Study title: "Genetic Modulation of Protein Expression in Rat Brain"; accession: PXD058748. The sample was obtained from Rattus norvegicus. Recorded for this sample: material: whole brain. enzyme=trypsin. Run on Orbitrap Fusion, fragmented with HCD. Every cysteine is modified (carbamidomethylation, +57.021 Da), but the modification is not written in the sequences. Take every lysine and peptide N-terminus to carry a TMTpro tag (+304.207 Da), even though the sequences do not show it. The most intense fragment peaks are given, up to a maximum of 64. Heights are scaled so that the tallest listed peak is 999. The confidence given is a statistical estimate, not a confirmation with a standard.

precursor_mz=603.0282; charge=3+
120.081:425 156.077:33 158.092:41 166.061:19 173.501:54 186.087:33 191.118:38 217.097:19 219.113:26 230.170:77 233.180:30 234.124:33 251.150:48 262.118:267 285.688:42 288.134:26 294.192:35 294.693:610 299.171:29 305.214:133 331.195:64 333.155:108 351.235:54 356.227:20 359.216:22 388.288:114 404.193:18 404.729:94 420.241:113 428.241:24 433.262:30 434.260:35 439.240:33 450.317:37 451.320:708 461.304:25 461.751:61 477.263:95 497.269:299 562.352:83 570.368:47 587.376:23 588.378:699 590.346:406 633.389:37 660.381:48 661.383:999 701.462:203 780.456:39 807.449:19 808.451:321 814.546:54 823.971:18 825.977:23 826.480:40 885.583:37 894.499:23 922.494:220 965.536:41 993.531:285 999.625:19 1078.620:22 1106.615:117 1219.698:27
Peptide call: DGLAFNALIHK [very strong]
Precursor error: -1.2 ppm
Cleavages seen: 10 of 10
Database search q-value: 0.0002
Neutral mass: 1806.063 Da
Order not fixed by the main ion series: none
Peak assignments:
- 451.320: y1
- 588.378: y2
- 294.693: y2²⁺
- 701.462: y3
- 351.235: y3²⁺
- 814.546: y4
- 885.583: y5
- 999.625: y6
- 420.241: b1
- 477.263: b2
- 590.346: b3
- 661.383: b4
- 808.451: b5
- 922.494: b6
- 993.531: b7
- 1106.615: b8
- 1219.698: b9
- 570.368: y2-H2O
- 562.352: a3
- 633.389: a4
- 780.456: a5
- 894.499: a6
- 965.536: a7
- 1078.620: a8
- 158.092: NA-CO internal
- 186.087: NA internal
- 191.118: AF-CO internal
- 219.113: AF internal
- 234.124: FN-CO internal
- 251.150: IH internal
- 262.118: FN internal
- 299.171: NAL internal
- 333.155: AFN internal
- 404.193: AFNA internal
- 120.081: imm F
- 305.214: intact tag